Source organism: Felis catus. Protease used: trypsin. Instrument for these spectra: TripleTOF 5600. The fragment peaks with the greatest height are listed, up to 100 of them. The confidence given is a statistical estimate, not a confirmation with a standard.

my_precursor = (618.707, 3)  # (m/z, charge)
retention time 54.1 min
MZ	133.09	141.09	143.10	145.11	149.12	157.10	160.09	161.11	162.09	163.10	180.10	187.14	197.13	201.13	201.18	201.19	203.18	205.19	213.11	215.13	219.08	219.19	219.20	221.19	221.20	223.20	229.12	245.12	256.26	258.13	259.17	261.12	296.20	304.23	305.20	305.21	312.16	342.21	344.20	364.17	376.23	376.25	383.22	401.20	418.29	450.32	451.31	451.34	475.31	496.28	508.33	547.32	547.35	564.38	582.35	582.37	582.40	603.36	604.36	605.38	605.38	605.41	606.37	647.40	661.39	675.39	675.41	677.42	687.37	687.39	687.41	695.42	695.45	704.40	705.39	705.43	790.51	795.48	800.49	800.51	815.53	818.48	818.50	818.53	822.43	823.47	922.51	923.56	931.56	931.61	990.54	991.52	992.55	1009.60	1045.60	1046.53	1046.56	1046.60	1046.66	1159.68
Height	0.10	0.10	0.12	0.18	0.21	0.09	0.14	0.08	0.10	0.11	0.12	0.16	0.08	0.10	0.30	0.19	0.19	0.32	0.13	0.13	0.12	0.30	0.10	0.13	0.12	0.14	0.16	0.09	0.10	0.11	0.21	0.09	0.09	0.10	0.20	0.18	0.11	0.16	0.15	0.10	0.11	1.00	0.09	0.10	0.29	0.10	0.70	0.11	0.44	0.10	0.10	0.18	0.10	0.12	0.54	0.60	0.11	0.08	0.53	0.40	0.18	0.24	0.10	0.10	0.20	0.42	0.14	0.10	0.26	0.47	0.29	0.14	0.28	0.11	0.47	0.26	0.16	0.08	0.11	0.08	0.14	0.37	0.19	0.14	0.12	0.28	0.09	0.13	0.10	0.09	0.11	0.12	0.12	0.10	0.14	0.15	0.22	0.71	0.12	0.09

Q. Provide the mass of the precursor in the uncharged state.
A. 1853.099 Da, found by subtracting 1.00728 from the m/z and multiplying the difference by 3.

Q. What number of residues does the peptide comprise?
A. Residues: 11.

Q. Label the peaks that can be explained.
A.
cleaved tag: 305.21
int. LLD: 342.21
b(1): 376.25
y(1): 451.31
y(2): 582.37
b(3): 604.36
a(4): 677.42
b(4)-H2O: 687.39
y(3): 695.45
b(4): 705.43
a(5): 790.51
b(5)-H2O: 800.49
b(5): 818.50
y(5): 923.56
b(7): 1046.60
b(8): 1159.68

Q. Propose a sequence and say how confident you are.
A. {"[+304.2054]-AVETLLDLIMK[+304.2054]": "99%"}

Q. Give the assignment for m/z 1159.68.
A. Identity of m/z 1159.68: b(8) - the first 8 residues (AVETLLDL), charge 1+.

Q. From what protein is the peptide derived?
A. small monomeric GTPase (RAB27B, A0ABI7Y113), residues 248 to 258.

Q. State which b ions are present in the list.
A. b1, b3, b4, b5, b7 and b8.

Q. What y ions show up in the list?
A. y1, y2, y3 and y5.